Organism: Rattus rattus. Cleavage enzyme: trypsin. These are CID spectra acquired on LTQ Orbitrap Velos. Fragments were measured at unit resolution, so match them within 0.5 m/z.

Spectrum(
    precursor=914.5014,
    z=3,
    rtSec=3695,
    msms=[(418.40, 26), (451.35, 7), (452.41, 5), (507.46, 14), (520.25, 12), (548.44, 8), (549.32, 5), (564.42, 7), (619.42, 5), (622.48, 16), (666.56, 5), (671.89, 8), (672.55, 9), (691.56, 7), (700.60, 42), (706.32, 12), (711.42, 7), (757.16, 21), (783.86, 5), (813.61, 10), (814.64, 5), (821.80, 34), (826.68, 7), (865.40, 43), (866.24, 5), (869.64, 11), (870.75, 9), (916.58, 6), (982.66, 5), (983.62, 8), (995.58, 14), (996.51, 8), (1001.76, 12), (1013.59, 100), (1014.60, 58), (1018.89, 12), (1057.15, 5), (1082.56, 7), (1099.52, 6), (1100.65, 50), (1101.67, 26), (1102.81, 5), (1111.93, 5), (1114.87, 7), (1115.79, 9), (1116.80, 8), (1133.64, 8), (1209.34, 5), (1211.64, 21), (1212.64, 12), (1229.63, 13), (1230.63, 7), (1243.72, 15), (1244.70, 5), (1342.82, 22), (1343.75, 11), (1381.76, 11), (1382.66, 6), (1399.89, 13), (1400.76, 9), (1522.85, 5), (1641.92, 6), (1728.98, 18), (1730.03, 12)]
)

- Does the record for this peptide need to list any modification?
  The answer is yes: an iTRAQ 8-plex tag on the N-terminus.

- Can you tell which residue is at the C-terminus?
  Arginine, i.e. R.

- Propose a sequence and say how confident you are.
  [+304.2054]-IGPLQSTLEVGLESPPLSVSEER 99%

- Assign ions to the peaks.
  418.40 [b1+], 507.46 [y9++], 520.25 [y4+], 619.42 [y5+], 622.48 [b9++], 671.89 [y12++], 700.60 [y13++ or b11++], 706.32 [y6+], 757.16 [b12++], 813.61 [b5+], 821.80 [b13++], 865.40 [b14++], 916.58 [y8+], 983.62 [b7-H2O+], 995.58 [y9-H2O+], 996.51 [y9-H2O+ M+1], 1001.76 [b7+], 1013.59 [y9+], 1014.60 [y9+ M+1], 1018.89 [b17++], 1082.56 [y10-H2O+], 1100.65 [y10+], 1101.67 [y10+ M+1], 1111.93 [b19++], 1114.87 [b8+], 1211.64 [y11-H2O+], 1212.64 [y11-H2O+ M+1], 1229.63 [y11+], 1230.63 [y11+ M+1], 1243.72 [b9+], 1244.70 [b9+ M+1], 1342.82 [b10+ or y12+], 1381.76 [y13-H2O+], 1382.66 [y13-H2O+ M+1], 1399.89 [b11+], 1400.76 [b11+ M+1], 1641.92 [b13+], 1728.98 [b14+], 1730.03 [b14+ M+1]

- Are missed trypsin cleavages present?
  None were missed.

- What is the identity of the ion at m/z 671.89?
  It is y12++ at m/z 671.89: the last 12 residues (LESPPLSVSEER), charge 2+.

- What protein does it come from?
  Ubiquitin-protein ligase E3C (Ube3c, D3ZHB7, Rattus norvegicus), residues 659 to 681 (other genes whose proteins hold it: 1).

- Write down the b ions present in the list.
  b1, b5, b7, b8, b9, b11, b12, b13, b14, b17 and b19.